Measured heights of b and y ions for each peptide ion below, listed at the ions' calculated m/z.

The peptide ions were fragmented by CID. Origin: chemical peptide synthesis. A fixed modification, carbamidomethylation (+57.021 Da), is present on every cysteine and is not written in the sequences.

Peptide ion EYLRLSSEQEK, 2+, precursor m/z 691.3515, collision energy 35
[
276.1554 (10%) "y2"
293.1132 (7%) "b2"
404.2140 (15%) "y3"
406.1973 (1%) "b3"
425.2269 (1%) "b7++"
488.7565 (5%) "y8++"
489.7482 (3%) "b8++"
533.2566 (7%) "y4"
545.2986 (19%) "y9++"
553.7775 (4%) "b9++"
562.2984 (21%) "b4"
618.2988 (11%) "b10++"
620.2886 (25%) "y5"
626.8303 (80%) "y10++"
675.3824 (18%) "b5"
707.3206 (28%) "y6"
762.4145 (29%) "b6"
820.4047 (32%) "y7"
849.4465 (20%) "b7"
976.5058 (11%) "y8"
978.4891 (99%) "b8"
1089.5898 (11%) "y9"
1106.5476 (77%) "b9"
1235.5902 (100%) "b10"
1252.6532 (2%) "y10"
]

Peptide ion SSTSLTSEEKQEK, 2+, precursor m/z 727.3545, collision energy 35
[
276.1190 (5%) "b3"
276.1554 (5%) "y2"
363.1510 (2%) "b4"
404.2140 (8%) "y3"
439.2167 (1%) "y7++"
476.2351 (3%) "b5"
489.7405 (5%) "y8++"
532.3090 (24%) "y4"
546.2826 (7%) "y9++"
577.2828 (3%) "b6"
589.7804 (25%) "b11++"
589.7986 (25%) "y10++"
640.3224 (40%) "y11++"
654.3017 (1%) "b12++"
661.3515 (22%) "y5"
664.3148 (1%) "b7"
683.8384 (9%) "y12++"
790.3941 (16%) "y6"
793.3574 (2%) "b8"
877.4261 (60%) "y7"
922.4000 (5%) "b9"
978.4738 (100%) "y8"
1050.4950 (4%) "b10"
1091.5579 (18%) "y9"
1178.5536 (22%) "b11"
1178.5900 (22%) "y10"
1279.6376 (3%) "y11"
1307.5962 (15%) "b12"
1366.6697 (1%) "y12"
]

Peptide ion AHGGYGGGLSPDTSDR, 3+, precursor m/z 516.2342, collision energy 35
[
162.0768 (1%) "b4++"
175.1190 (1%) "y1"
189.0926 (1%) "y3++"
209.1033 (3%) "b2"
266.1248 (1%) "b3"
290.1459 (1%) "y2"
297.1299 (1%) "y5++"
300.6299 (1%) "b7++"
323.1462 (1%) "b4"
329.1406 (1%) "b8++"
345.6563 (88%) "y6++"
377.1779 (6%) "y3"
385.6826 (19%) "b9++"
389.1723 (56%) "y7++"
429.1987 (100%) "b10++"
445.7143 (2%) "y8++"
474.2251 (1%) "y9++"
478.2256 (7%) "y4"
502.7358 (1%) "y10++"
531.2465 (1%) "y11++"
535.2385 (2%) "b12++"
543.2310 (1%) "b6"
585.7623 (3%) "b13++"
593.2526 (6%) "y5"
600.2525 (1%) "b7"
612.7782 (1%) "y12++"
629.2784 (2%) "b14++"
641.2889 (1%) "y13++"
657.2739 (12%) "b8"
669.7997 (1%) "y14++"
690.3053 (80%) "y6"
738.3291 (1%) "y15++"
770.3580 (28%) "b9"
777.3373 (24%) "y7"
857.3900 (32%) "b10"
890.4214 (1%) "y8"
947.4429 (1%) "y9"
954.4428 (1%) "b11"
1004.4644 (1%) "y10"
]

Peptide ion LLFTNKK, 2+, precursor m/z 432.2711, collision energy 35
[
147.1128 (1%) "y1"
227.1754 (19%) "b2"
275.2078 (1%) "y2"
319.1870 (15%) "y5++"
359.2183 (1%) "b6++"
374.2438 (2%) "b3"
375.7291 (16%) "y6++"
389.2507 (3%) "y3"
475.2915 (1%) "b4"
490.2984 (12%) "y4"
589.3344 (1%) "b5"
637.3668 (100%) "y5"
717.4294 (1%) "b6"
750.4509 (7%) "y6"
]

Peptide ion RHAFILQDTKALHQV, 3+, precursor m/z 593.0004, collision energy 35
[
183.1059 (2%) "b3++"
192.1055 (1%) "y3++"
246.1448 (4%) "y2"
256.6400 (1%) "b4++"
284.1661 (1%) "y5++"
294.1673 (1%) "b2"
313.1821 (4%) "b5++"
348.2136 (3%) "y6++"
365.2044 (2%) "b3"
369.7241 (6%) "b6++"
383.2037 (6%) "y3"
398.7374 (8%) "y7++"
433.7534 (8%) "b7++"
456.2509 (2%) "y8++"
491.2669 (5%) "b8++"
496.2878 (3%) "y4"
512.2728 (11%) "b4"
520.2802 (4%) "y9++"
541.7907 (6%) "b9++"
567.3250 (10%) "y5"
576.8222 (4%) "y10++"
605.8382 (2%) "b10++"
625.3569 (23%) "b5"
633.3643 (1%) "y11++"
641.3568 (6%) "b11++"
695.4199 (5%) "y6"
697.8988 (13%) "b12++"
706.8984 (1%) "y12++"
738.4410 (14%) "b6"
742.4170 (1%) "y13++"
766.4282 (100%) "b13++"
796.4676 (4%) "y7"
810.9465 (6%) "y14++"
830.4575 (1%) "b14++"
866.4995 (5%) "b7"
911.4945 (7%) "y8"
981.5265 (14%) "b8"
1039.5531 (2%) "y9"
1082.5741 (2%) "b9"
1152.6372 (1%) "y10"
1210.6691 (1%) "b10"
1265.7212 (1%) "y11"
1394.7903 (1%) "b12"
1412.7897 (1%) "y12"
]

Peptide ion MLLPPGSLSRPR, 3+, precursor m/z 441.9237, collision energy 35
[
175.1190 (1%) "y1"
245.1318 (21%) "b2"
258.1561 (1%) "y4++"
272.1717 (1%) "y2"
358.2141 (13%) "y6++"
358.2159 (13%) "b3"
386.7249 (1%) "y7++"
428.2728 (1%) "y3"
435.2512 (6%) "y8++"
455.2686 (1%) "b4"
483.7776 (56%) "y9++"
515.3049 (1%) "y4"
526.7997 (1%) "b10++"
540.3196 (100%) "y10++"
552.3214 (1%) "b5"
575.3260 (1%) "b11++"
596.8617 (18%) "y11++"
609.3429 (1%) "b6"
628.3889 (1%) "y5"
696.3749 (1%) "b7"
715.4210 (1%) "y6"
772.4424 (1%) "y7"
869.4952 (1%) "y8"
966.5479 (1%) "y9"
]

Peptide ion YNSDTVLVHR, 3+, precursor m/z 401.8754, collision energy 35
[
175.1190 (52%) "y1"
206.1268 (6%) "y3++"
262.6688 (17%) "y4++"
278.1135 (27%) "b2"
312.1779 (20%) "y2"
312.2030 (20%) "y5++"
362.7269 (27%) "y6++"
365.1456 (5%) "b3"
411.2463 (24%) "y3"
420.2403 (7%) "y7++"
463.7563 (100%) "y8++"
480.1725 (5%) "b4"
515.2536 (9%) "b9++"
520.7778 (42%) "y9++"
524.3303 (29%) "y4"
581.2202 (6%) "b5"
623.3987 (1%) "y5"
680.2886 (4%) "b6"
724.4464 (1%) "y6"
793.3727 (1%) "b7"
839.4734 (1%) "y7"
]

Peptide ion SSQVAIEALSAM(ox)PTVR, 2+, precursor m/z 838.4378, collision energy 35
[
274.1874 (1%) "y2"
303.1299 (1%) "b3"
375.2350 (1%) "y3"
402.1983 (2%) "b4"
472.2878 (100%) "y4"
473.2354 (15%) "b5"
481.2604 (1%) "y9++"
586.3195 (10%) "b6"
602.3237 (1%) "y11++"
619.3232 (90%) "y5"
687.3765 (1%) "y13++"
690.3604 (67%) "y6"
715.3621 (10%) "b7"
751.4058 (2%) "y14++"
777.3923 (98%) "y7"
786.3992 (26%) "b8"
890.4764 (25%) "y8"
899.4833 (53%) "b9"
961.5135 (18%) "y9"
986.5153 (46%) "b10"
1057.5524 (17%) "b11"
1090.5562 (24%) "y10"
1203.6401 (11%) "y11"
1204.5878 (96%) "b12"
1274.6772 (6%) "y12"
1301.6406 (1%) "b13"
1373.7457 (1%) "y13"
1402.6882 (1%) "b14"
1501.7567 (6%) "b15"
1501.8043 (6%) "y14"
]

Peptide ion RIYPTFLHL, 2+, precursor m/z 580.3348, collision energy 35
[
265.1603 (1%) "y4++"
265.6579 (1%) "b4++"
269.1608 (23%) "y2"
270.1924 (2%) "b2"
316.1818 (1%) "b5++"
364.2105 (1%) "y6++"
382.2449 (4%) "y3"
389.7159 (1%) "b6++"
433.2558 (6%) "b3"
446.2580 (3%) "b7++"
514.7874 (75%) "b8++"
529.3133 (2%) "y4"
530.3085 (1%) "b4"
630.3610 (1%) "y5"
631.3562 (4%) "b5"
727.4138 (5%) "y6"
778.4246 (21%) "b6"
891.5087 (100%) "b7"
1003.5612 (1%) "y8"
1028.5676 (1%) "b8"
]

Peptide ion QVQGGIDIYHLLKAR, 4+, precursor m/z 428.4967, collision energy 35
[
125.4219 (1%) "y3+++"
163.1165 (1%) "y4+++"
175.1190 (1%) "y1"
187.6292 (1%) "y3++"
200.8112 (7%) "y5+++"
228.1343 (3%) "b2"
244.1712 (1%) "y4++"
246.1561 (1%) "y2"
246.4975 (1%) "y6+++"
300.7132 (3%) "y5++"
300.8520 (3%) "y7+++"
338.5467 (12%) "y8+++"
356.1928 (2%) "b3"
369.2427 (5%) "y6++"
374.2510 (2%) "y3"
376.8890 (74%) "y9+++"
414.5837 (18%) "y10+++"
433.5908 (1%) "y11+++"
450.7743 (52%) "y7++"
452.5980 (100%) "y12+++"
470.2358 (10%) "b5"
487.3351 (3%) "y4"
495.2842 (17%) "y13+++"
507.3164 (43%) "y8++"
512.9559 (1%) "b14+++"
556.2802 (2%) "b10++"
564.8298 (86%) "y9++"
583.3198 (5%) "b6"
600.4191 (3%) "y5"
612.8222 (2%) "b11++"
621.3719 (7%) "y10++"
649.8826 (3%) "y11++"
669.3643 (1%) "b12++"
678.3933 (8%) "y12++"
698.3468 (4%) "b7"
737.4781 (1%) "y6"
742.4226 (1%) "y13++"
811.4308 (1%) "b8"
900.5414 (1%) "y7"
1111.5531 (1%) "b10"
]

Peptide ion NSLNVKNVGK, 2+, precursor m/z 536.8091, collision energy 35
[
202.0822 (5%) "b2"
204.1343 (5%) "y2"
303.2027 (3%) "y3"
315.1663 (9%) "b3"
379.7296 (2%) "y7++"
417.2456 (10%) "y4"
429.2092 (4%) "b4"
435.2456 (1%) "b8++"
436.2716 (28%) "y8++"
463.7563 (1%) "b9++"
479.7876 (22%) "y9++"
528.2776 (100%) "b5"
545.3406 (12%) "y5"
644.4090 (12%) "y6"
656.3726 (1%) "b6"
758.4519 (35%) "y7"
770.4155 (2%) "b7"
869.4839 (12%) "b8"
871.5359 (11%) "y8"
926.5054 (10%) "b9"
958.5680 (1%) "y9"
]

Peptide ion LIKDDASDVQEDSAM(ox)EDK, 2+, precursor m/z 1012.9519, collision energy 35
[
355.2704 (4%) "b3"
391.1823 (2%) "y3"
470.2973 (20%) "b4"
538.2177 (9%) "y4"
543.2773 (2%) "b10++"
584.2454 (3%) "y10++"
585.3243 (29%) "b5"
609.2549 (7%) "y5"
656.3614 (14%) "b6"
665.3121 (11%) "b12++"
685.2748 (11%) "y12++"
696.2869 (64%) "y6"
720.7934 (1%) "y13++"
743.3934 (16%) "b7"
744.3466 (4%) "b14++"
778.3069 (2%) "y14++"
811.3138 (70%) "y7"
835.8203 (1%) "y15++"
858.4203 (58%) "b8"
882.3856 (5%) "b16++"
899.8678 (100%) "y16++"
939.8991 (30%) "b17++"
940.3564 (76%) "y8"
957.4888 (55%) "b9"
1068.4150 (39%) "y9"
1085.5474 (19%) "b10"
1167.4834 (53%) "y10"
1214.5900 (91%) "b11"
1282.5104 (25%) "y11"
1329.6168 (53%) "b12"
1369.5424 (40%) "y12"
1416.6489 (25%) "b13"
1440.5795 (36%) "y13"
1487.6860 (12%) "b14"
1555.6064 (23%) "y14"
1634.7214 (9%) "b15"
1670.6334 (33%) "y15"
1763.7640 (7%) "b16"
1798.7284 (2%) "y16"
1878.7909 (6%) "b17"
]

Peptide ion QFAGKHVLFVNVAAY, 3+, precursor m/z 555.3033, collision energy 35
[
182.0812 (8%) "y1"
253.1183 (6%) "y2"
276.1343 (1%) "b2"
324.1554 (1%) "y3"
335.1770 (1%) "b6++"
347.1714 (1%) "b3"
384.7112 (1%) "b7++"
404.1928 (1%) "b4"
423.2238 (1%) "y4"
441.2532 (1%) "b8++"
514.7874 (1%) "b9++"
532.2878 (1%) "b5"
537.2667 (3%) "y5"
564.3217 (1%) "b10++"
566.8111 (1%) "y10++"
621.3431 (1%) "b11++"
636.3351 (1%) "y6"
659.3693 (1%) "y12++"
669.3467 (1%) "b6"
670.8773 (8%) "b12++"
694.8879 (1%) "y13++"
706.3959 (42%) "b13++"
741.9144 (100%) "b14++"
768.4152 (1%) "b7"
768.4221 (1%) "y14++"
783.4036 (3%) "y7"
881.4992 (1%) "b8"
896.4876 (1%) "y8"
995.5560 (1%) "y9"
1028.5676 (1%) "b9"
1127.6360 (1%) "b10"
]

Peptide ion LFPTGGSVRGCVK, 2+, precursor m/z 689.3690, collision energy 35
[
246.1812 (1%) "y2"
261.1598 (1%) "b2"
358.2125 (1%) "b3"
403.2211 (1%) "y7++"
406.2119 (1%) "y3"
431.7318 (1%) "y8++"
458.2560 (1%) "b9++"
459.2602 (1%) "b4"
460.2426 (1%) "y9++"
463.2333 (1%) "y4"
510.7664 (1%) "y10++"
559.2928 (100%) "y11++"
573.3031 (1%) "b6"
616.3162 (1%) "b12++"
619.3344 (1%) "y5"
632.8270 (4%) "y12++"
660.3351 (1%) "b7"
718.4028 (1%) "y6"
759.4036 (1%) "b8"
805.4349 (1%) "y7"
862.4564 (1%) "y8"
915.5047 (1%) "b9"
919.4778 (4%) "y9"
972.5261 (1%) "b10"
1020.5255 (2%) "y10"
1117.5782 (8%) "y11"
1132.5568 (1%) "b11"
1231.6252 (2%) "b12"
]